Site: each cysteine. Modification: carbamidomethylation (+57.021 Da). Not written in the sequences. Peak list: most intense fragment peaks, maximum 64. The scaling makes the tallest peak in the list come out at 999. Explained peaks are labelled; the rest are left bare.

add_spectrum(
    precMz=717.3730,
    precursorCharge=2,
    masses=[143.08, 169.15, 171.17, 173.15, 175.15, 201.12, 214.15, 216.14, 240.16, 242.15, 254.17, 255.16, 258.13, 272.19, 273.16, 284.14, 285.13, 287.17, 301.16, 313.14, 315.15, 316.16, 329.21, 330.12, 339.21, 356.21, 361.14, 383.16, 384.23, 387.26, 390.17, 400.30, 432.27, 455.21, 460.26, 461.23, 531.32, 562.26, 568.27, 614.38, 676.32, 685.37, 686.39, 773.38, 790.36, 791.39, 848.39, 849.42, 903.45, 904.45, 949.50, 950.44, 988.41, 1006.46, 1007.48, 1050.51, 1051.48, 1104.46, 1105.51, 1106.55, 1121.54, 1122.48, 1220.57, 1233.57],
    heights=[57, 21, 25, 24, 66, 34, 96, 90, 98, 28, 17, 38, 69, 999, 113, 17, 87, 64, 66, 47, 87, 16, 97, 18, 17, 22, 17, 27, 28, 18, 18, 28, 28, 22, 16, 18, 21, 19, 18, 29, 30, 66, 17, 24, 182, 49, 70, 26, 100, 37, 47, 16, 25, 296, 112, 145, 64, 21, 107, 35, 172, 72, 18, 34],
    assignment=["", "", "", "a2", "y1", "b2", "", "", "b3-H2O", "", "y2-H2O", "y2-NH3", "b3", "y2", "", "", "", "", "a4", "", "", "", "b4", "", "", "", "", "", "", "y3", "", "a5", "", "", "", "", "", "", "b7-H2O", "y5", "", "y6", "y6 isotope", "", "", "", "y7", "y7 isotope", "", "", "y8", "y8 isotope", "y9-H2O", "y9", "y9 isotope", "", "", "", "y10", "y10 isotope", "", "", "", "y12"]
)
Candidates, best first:
  ISGAVGTYANIDPR (99%)
Mods: none
Theoretical neutral mass: 1432.7310 Da
Explained intensity: 56%
From protein: Adenylosuccinate lyase (Tery_4169, Q10X49)
Location: 180-193

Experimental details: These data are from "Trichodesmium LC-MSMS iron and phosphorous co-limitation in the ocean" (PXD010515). The sample under study is from Trichodesmium erythraeum IMS101. Sample details: strain: IMS101. The sample was digested using trypsin. Recorded on Orbitrap Fusion. Low-resolution MS/MS; allow 0.5 m/z on fragment masses.